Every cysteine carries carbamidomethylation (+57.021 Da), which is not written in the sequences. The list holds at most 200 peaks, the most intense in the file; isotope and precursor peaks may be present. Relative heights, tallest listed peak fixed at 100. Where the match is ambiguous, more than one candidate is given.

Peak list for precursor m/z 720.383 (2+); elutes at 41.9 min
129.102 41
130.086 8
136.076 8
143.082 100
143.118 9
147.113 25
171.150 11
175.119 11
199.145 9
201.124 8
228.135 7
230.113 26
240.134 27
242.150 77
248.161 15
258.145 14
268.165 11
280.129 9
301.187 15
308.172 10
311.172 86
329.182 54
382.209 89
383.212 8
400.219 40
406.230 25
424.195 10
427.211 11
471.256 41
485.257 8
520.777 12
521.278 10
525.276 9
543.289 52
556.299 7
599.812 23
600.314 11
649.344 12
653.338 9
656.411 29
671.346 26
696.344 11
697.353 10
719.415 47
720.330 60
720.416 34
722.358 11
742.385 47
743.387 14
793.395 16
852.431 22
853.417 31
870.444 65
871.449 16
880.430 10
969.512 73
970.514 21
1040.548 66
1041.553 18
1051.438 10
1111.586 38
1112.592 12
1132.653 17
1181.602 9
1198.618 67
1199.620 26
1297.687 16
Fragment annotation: y1 +K = 147.113; y2 +T = 248.161; y4 +SA = 406.230; y5 +H = 543.289; y6 +Q = 671.346; y7 +A = 742.385; y8 +Q = 870.444; y9 +V = 969.512; y9++ = 485.257; y10 +A = 1040.548; y10++ = 520.777; y11 +A = 1111.586; y11++ = 556.299; y12 +S = 1198.618; y12++ = 599.812; y13 +V = 1297.687; y13++ = 649.344; b1 +[Carbamyl]-V = 143.082; b2 +V = 242.150; b3 +S = 329.182; b4 +A = 400.219; b5 +A = 471.256; y1-H2O = 129.102; y1-NH3 = 130.086; y5-H2O = 525.276; y6-H2O = 653.338; y8-H2O = 852.431; y8-NH3 = 853.417; y8-NH3++ = 427.211; y12-NH3 = 1181.602; b3-H2O = 311.172; b4-H2O = 382.209; a3 = 301.187; VQ internal = 228.135; SAA internal = 230.113; VSA-H2O internal = 240.134; VSA internal = 258.145; AQHS internal = 424.195; b4-H2O isotope = 383.212; y10++ isotope = 521.278; y12++ isotope = 600.314; y7 isotope = 743.387; y8 isotope = 871.449; y9 isotope = 970.514; y10 isotope = 1041.553; y11 isotope = 1112.592; y12 isotope = 1199.620
Leading candidate: [Carbamyl]-VVSAAVQAQHSATK
Match confidence: high
Alternative assignments: nothing close
Modifications: carbamylation on the N-terminus | Chemical formula: C60H102N20O21 | Calculated mass: 1438.7528 Da | Share of listed intensity explained: 81% | Protein: Rab3 GTPase-activating protein non-catalytic subunit (RAB3GAP2, Q9H2M9) | Location: 1220-1233 | Measured neutral mass: 1438.751 Da | Order not fixed by the main ion series: S11-A12

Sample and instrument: The sample was prepared from Homo sapiens. Conditions of this sample: clinical group: histologically normal; time: adult; material: CD4+ T cells; extract: basic reversed-phase peptide fractionation; method: basic reversed-phase fractionation, LTQ Orbitrap Elite; fraction: 04. enzyme=trypsin. The fragmentation method was HCD.